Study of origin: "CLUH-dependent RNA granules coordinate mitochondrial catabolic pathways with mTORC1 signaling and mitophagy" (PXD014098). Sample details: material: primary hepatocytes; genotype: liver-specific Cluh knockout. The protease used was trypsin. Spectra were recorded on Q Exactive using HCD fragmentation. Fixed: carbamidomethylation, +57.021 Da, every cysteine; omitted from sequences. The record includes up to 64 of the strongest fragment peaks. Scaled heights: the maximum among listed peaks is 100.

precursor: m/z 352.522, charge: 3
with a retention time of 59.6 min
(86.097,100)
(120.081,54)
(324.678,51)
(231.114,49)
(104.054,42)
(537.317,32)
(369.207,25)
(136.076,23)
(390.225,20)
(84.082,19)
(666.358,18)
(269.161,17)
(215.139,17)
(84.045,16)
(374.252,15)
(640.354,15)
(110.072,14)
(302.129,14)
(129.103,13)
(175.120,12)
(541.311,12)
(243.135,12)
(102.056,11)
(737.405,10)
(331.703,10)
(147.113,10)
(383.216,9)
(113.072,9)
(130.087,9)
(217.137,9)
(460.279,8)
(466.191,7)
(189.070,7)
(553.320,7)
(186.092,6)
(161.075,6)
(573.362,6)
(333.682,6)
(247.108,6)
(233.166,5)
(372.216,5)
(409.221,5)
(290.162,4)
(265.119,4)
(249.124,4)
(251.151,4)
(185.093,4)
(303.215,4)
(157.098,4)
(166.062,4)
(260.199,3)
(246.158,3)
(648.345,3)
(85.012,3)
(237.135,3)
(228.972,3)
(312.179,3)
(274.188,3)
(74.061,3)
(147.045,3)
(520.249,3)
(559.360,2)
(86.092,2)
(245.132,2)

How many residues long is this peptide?
It has 8 residues.

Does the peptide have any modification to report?
Negative.

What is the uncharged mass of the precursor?
M = (m/z − 1.00728) × 3 = 1054.544 Da.

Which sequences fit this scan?
1. EFLEYARK, 0.99

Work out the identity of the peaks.
y1+ = 147.113, y1++ = 74.061, y2+ = 303.215, y3+ = 374.252, y4+ = 537.317, y4++ = 269.161, y5+ = 666.358, y5++ = 333.682, y6++ = 390.225, y1-H2O+ = 129.103, y1-NH3+ = 130.087, y5-H2O+ = 648.345, y5-H2O++ = 324.678, a1+ = 102.056, a2+ = 249.124, int. LE-CO = 215.139, int. LE = 243.135, int. EYAR = 520.249, E-H2O immonium = 84.045, K-NH3 immonium = 84.082, L/I immonium = 86.097, F immonium = 120.081, Y immonium = 136.076
Probable co-eluting peptide: MGMPSGLAHR/3 at m/z 352.84, with y1+ = 175.120, b2+ = 189.070, y2+ = 312.179, y3+ = 383.216, y5+ = 553.320, y6+ = 640.354, y7+ = 737.405